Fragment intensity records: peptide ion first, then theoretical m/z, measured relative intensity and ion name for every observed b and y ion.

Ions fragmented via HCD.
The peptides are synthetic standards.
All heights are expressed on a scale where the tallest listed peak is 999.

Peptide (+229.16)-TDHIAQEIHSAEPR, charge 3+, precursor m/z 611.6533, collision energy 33
175.1190	130	y1
272.1717	999	y2
292.1555	320	b3++
331.2179	30	b1
348.6748	180	y6++
384.2161	270	b5++
401.2143	20	y3
405.2169	40	y7++
446.2448	290	b2
448.2454	390	b6++
472.2514	120	y4
512.7667	659	b7++
533.7675	30	y9++
559.2834	450	y5
569.3087	150	b8++
583.3038	699	b3
625.8280	20	y11++
637.8382	120	b9++
681.3542	120	b10++
694.3575	30	y12++
696.3423	679	y6
716.8727	60	b11++
767.4249	210	b5
781.3940	200	b12++
809.4265	170	y7
895.4835	70	b6
938.4690	180	y8
1024.5261	180	b7
1066.5276	120	y9
1137.6101	270	b8

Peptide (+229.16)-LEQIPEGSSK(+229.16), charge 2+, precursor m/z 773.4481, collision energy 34
343.2543	200	b1
376.2757	90	y1
417.2319	20	y6++
463.3078	70	y2
472.2969	300	b2
550.3398	50	y3
600.3555	729	b3
607.3613	190	y4
713.4395	529	b4
736.4039	40	y5
833.4566	999	y6
939.5349	40	b6
946.5406	90	y7
996.5563	10	b7
1074.5992	40	y8
1083.5884	10	b8
1203.6418	50	y9

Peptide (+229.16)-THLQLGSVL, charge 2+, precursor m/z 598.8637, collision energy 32
132.1019	14	y1
231.1703	86	y2
331.2179	14	b1
355.2133	999	b4++
411.7554	371	b5++
440.2661	500	b6++
468.2768	171	b2
483.7821	414	b7++
488.3079	14	y5
581.3608	185	b3
709.4194	143	b4
822.5035	43	b5
879.5250	43	b6
966.5570	43	b7

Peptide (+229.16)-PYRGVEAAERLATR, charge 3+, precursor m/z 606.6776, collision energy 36
175.1190	999	y1
276.1666	30	y2
308.6981	440	y5++
323.6974	110	b3++
347.2037	100	y3
352.2081	40	b4++
373.2194	40	y6++
444.2565	959	y8++
460.2878	250	y4
466.2636	230	b6++
490.2863	90	b2
501.7821	70	b7++
537.3007	110	b8++
558.3120	40	y10++
586.8228	240	y11++
601.8220	120	b9++
679.8726	170	b10++
822.4570	480	b13++
931.5199	210	b6
1202.6367	60	b9

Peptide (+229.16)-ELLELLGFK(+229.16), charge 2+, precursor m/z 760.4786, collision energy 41
359.2128	849	b1
376.2757	460	y1
472.2969	679	b2
523.3442	200	y2
580.3656	579	y3
581.3759	90	y8++
585.3809	470	b3
693.4497	330	y4
714.4235	999	b4
806.5338	200	y5
827.5076	440	b5
935.5764	140	y6
940.5917	170	b6
997.6131	120	b7
1048.6604	100	y7
1144.6815	30	b8
1161.7445	70	y8

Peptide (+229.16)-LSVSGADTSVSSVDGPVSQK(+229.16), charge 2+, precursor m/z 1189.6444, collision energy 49
343.2543	799	b1
376.2757	320	y1
430.2863	999	b2
504.3343	120	y2
529.3547	260	b3
591.3663	200	y3
616.3867	260	b4
673.4082	240	b5
744.4453	110	b6
787.4875	70	y5
844.5090	90	y6
859.4723	390	b7
959.5359	20	y7
960.5200	80	b8
1047.5520	70	b9

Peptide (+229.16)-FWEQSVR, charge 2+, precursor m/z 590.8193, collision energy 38
175.1190	999	y1
274.1874	80	y2
361.2194	70	y3
377.2386	340	b1
489.2780	360	y4
563.3179	270	b2
618.3206	80	y5
692.3605	509	b3
804.3999	230	y6
820.4191	200	b4
907.4511	220	b5

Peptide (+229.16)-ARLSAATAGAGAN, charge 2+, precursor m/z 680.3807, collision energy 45
133.0608	849	y1
204.0979	140	y2
261.1194	40	y3
301.2073	80	b1
389.1779	10	y5
400.2530	160	b6++
450.7769	430	b7++
457.3084	100	b2
486.2954	390	b8++
514.8062	999	b9++
550.3247	230	b10++
578.8354	170	b11++
614.3540	20	b12++
657.4245	30	b4
728.4617	70	b5
799.4988	90	b6
900.5464	100	b7
971.5836	50	b8
1028.6050	160	b9
1099.6421	20	b10
1156.6636	30	b11

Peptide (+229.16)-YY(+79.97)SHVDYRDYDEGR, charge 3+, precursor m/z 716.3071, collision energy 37
175.1190	130	y1
232.1404	300	y2
361.1830	470	y3
393.2336	60	b1
430.6807	120	b4++
455.7043	30	y7++
476.2100	30	y4
480.2149	10	b5++
537.2360	999	y8++
537.7284	559	b6++
594.7495	50	y9++
636.2632	40	b2
639.2733	120	y5
697.3106	30	b8++
712.8131	20	y11++
723.2952	50	b3
754.3002	90	y6
754.8241	30	b9++
860.3541	80	b4
893.8692	130	b11++
958.3905	30	b12++
959.4225	50	b5
986.9012	30	b13++
1073.4647	30	y8
1074.4495	230	b6

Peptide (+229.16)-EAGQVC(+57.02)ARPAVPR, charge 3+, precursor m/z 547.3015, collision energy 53
175.1190	999	y1
186.1237	98	y3++
270.1686	56	y5++
272.1717	760	y2
359.2128	619	b1
371.2401	98	y3
383.7378	28	y7++
430.2499	408	b2
442.2773	155	y4
487.2714	563	b3
539.3300	506	y5
551.2872	42	b8++
599.8137	28	b9++
615.3300	647	b4
635.3322	14	b10++
641.3459	14	y12++
714.3984	127	b5
874.4290	42	b6
945.4661	28	b7

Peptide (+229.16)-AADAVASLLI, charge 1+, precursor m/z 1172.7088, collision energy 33
245.1860	10	y2
301.2073	150	b1
372.2444	140	b2
487.2714	919	b3
558.3085	839	b4
657.3769	999	b5
728.4140	819	b6
815.4460	909	b7
928.5301	500	b8
1041.6141	430	b9

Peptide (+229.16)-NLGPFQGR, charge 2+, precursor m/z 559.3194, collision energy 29
175.1190	440	y1
232.1404	120	y2
344.2131	819	b1
360.1990	60	y3
457.2972	579	b2
514.3187	999	b3
604.3202	220	y5
611.3714	40	b4
661.3416	669	y6
758.4398	480	b5
774.4257	350	y7
886.4984	330	b6
943.5199	220	b7

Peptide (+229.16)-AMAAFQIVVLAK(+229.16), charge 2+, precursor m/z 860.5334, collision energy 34
301.2073	460	b1
376.2757	639	y1
432.2478	480	b2
447.3128	559	y2
503.2849	619	b3
560.3969	599	y3
574.3220	779	b4
659.4653	519	y4
721.3904	549	b5
758.5338	529	y5
849.4490	999	b6
871.6178	330	y6
962.5331	729	b7
999.6764	290	y7
1061.6016	629	b8
1146.7448	280	y8
1160.6699	470	b9
1217.7819	190	y9
1273.7540	200	b10
1288.8190	160	y10
1344.7911	100	b11
1419.8595	140	y11